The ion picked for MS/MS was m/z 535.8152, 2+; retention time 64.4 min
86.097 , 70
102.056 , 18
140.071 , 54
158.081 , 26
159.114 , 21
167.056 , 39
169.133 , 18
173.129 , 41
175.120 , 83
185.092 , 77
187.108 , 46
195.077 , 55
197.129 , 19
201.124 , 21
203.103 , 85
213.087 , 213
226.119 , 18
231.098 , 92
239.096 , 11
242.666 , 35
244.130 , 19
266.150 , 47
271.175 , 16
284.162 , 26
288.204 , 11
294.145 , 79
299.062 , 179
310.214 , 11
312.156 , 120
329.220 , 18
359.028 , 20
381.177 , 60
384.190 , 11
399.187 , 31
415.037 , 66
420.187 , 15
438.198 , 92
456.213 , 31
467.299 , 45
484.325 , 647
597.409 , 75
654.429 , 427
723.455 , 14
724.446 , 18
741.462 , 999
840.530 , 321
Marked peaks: 175.120: y1, 288.204: y2, 484.325: y4, 597.409: y5, 654.429: y6, 741.462: y7, 840.530: y8, 231.098: b2, 271.175: y2-NH3, 467.299: y4-NH3, 723.455: y7-H2O, 213.087: b2-H2O, 312.156: b3-H2O, 399.187: b4-H2O, 456.213: b5-H2O, 102.056: a1, 203.103: a2, 159.114: int VS-CO, 169.133: int PV-CO, 173.129: int TV-CO, 187.108: int VS, 197.129: int PV, 201.124: int TV, 226.119: int VSG-H2O, 244.130: int VSG, 310.214: int LPV, 86.097: imm(L/I)
Suggested sequence: ETVSGLPVIR (prob. 99%)
Molecular formula: C47H83N13O15
Calculated mass: 1069.6132 Da
Error: +2.5 ppm
Backbone bonds with an ion: 7 of 9
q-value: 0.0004
Protein: ATP-binding cassette sub-family C member 2 (ABCC2, Q92887)
Position in protein: 1165-1174
Organism: Homo sapiens
Order not shown by the fragments: E1-T2, P7-V8

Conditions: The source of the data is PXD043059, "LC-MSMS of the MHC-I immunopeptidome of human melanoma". Sample organism: Homo sapiens. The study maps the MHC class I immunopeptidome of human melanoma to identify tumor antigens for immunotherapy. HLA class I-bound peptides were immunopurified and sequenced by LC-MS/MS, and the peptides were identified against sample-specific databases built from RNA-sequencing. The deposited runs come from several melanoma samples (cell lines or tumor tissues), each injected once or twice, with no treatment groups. Conditions of this sample: extract: MHC class I immunoprecipitated peptides. Undigested sample; no protease applied. Measured on orbitrap.